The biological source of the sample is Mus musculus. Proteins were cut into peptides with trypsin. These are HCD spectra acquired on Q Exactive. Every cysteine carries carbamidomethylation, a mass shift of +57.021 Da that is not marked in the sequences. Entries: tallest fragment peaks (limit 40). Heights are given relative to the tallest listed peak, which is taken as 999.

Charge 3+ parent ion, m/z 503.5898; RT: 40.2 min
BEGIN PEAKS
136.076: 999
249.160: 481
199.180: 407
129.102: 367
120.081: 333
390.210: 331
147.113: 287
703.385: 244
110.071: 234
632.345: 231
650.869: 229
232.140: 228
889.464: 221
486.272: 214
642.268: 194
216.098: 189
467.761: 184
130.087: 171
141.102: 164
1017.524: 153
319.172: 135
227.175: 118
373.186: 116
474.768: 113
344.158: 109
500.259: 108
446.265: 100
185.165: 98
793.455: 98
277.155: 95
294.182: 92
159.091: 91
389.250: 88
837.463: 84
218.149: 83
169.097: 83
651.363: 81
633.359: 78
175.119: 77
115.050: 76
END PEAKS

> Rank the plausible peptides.
#1 YLSQQWAK[GG]ASGR (99%)

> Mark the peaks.
136.08 [Y immonium], 159.09 [W immonium], 175.12 [y1], 216.10 [internal SQ], 232.14 [y2], 249.16 [a2], 277.16 [b2], 319.17 [y3], 344.16 [internal SQQ], 373.19 [y4-NH3], 390.21 [y4], 500.26 [y8-H2O²⁺], 632.35 [y5], 703.39 [y6], 889.46 [y7], 1017.52 [y8]